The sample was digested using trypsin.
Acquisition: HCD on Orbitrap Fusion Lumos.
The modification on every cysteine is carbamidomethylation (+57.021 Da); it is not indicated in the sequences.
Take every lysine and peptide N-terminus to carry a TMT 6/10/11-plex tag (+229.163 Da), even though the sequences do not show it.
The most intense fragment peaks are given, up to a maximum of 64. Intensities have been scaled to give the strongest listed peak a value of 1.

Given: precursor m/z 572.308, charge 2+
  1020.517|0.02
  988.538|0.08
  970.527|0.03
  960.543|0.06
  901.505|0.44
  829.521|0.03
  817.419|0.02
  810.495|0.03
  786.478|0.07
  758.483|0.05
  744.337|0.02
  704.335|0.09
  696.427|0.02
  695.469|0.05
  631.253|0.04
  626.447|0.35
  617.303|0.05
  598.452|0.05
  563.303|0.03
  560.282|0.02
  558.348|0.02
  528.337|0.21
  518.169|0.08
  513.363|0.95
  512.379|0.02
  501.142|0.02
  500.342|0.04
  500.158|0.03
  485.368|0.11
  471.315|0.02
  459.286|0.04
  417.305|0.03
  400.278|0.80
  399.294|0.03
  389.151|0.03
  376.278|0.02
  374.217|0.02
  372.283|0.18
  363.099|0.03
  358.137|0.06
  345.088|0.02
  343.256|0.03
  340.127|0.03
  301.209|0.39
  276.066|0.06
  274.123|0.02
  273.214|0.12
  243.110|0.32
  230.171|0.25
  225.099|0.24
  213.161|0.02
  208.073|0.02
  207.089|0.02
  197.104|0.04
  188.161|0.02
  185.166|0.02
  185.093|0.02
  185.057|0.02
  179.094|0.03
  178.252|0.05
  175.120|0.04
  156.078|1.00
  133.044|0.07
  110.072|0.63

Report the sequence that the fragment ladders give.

Neutral mass 1142.601 Da (precursor m/z 572.308, 2+).

From a start of water plus a proton (19.018), the y ions read from the C-terminal end:
y1 156.078: +137.060 = H
y2 243.110: +87.032 = S
y3 358.137: +115.027 = D
y4 518.169: +160.032 = C(+57.02)
y5 631.253: +113.084 = L/I
y6 744.337: +113.084 = L/I
Interval from the last y ion to the full peptide (MH+): 399.27 = a gap that could be A + V, or G + L/I, after taking off the terminal +229.16

With a proton (1.007) as the starting point, the b ladder from the N-terminus reads:
b1 301.209: +300.202 = A with the terminal +229.16
b2 400.278: +99.069 = V
b3 513.363: +113.085 = L/I
b4 626.447: +113.084 = L/I
b5 786.478: +160.031 = C(+57.02)
b6 901.505: +115.027 = D
b7 988.538: +87.033 = S
From: last b ion; to: whole peptide (MH+ - H2O); difference: 137.06 = H

The peptide assignment is AVIICDSH, for which the calculated mass is 1142.596 Da. Caveat: nothing in these steps tells L from I.

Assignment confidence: secure
Annotated peaks:
110.07	H immonium
133.04	C(cam) immonium
156.08	y1
185.17	VI-CO internal
213.16	VI internal
225.10	y2-H2O
230.17	cleaved tag
243.11	y2
273.21	a1
274.12	IC internal
276.07	CD internal
301.21	b1
340.13	y3-H2O
345.09	CDS-H2O internal
358.14	y3
363.10	CDS internal
372.28	a2
389.15	ICD internal
400.28	b2
485.37	a3
500.16	y4-H2O
513.36	b3
518.17	y4
563.30	precursor-H2O++
598.45	a4
626.45	b4
631.25	y5
744.34	y6
758.48	a5
786.48	b5
901.51	b6
960.54	a7
970.53	b7-H2O
988.54	b7